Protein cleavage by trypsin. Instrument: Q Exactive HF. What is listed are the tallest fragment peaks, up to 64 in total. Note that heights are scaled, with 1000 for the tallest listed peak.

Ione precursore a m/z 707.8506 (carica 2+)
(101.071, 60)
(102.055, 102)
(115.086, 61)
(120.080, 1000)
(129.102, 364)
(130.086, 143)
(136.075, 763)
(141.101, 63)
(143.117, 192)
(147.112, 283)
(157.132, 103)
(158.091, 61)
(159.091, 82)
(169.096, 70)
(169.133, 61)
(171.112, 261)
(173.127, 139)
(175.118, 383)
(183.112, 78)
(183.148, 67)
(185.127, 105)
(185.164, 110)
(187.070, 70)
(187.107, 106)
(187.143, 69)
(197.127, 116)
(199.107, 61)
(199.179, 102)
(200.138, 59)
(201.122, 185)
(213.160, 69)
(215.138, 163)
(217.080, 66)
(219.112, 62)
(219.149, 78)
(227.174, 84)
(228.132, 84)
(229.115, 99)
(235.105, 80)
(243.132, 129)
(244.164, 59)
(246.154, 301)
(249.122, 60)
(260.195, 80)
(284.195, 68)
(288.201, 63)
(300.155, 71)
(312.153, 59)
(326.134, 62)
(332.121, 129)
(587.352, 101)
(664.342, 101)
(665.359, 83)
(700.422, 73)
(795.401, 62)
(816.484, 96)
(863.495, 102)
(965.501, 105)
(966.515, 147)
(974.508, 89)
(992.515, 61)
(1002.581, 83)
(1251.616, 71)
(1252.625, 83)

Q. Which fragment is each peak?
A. {"175.118": "y1", "246.154": "y2", "587.352": "y5", "863.495": "y7", "1251.616": "y11", "158.091": "y1-NH3", "300.155": "internal-LN(+0.98)A", "102.055": "imm E", "136.075": "imm Y", "1252.625": "y11 13C"}

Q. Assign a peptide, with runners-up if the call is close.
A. YDGSEYLLLN(+0.98)AR
Estimated confidence: 0.95

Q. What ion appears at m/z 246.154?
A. At m/z 246.154: y2, corresponding to the last 2 residues (AR), charge 1+.

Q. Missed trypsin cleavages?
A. Missed cleavages: none.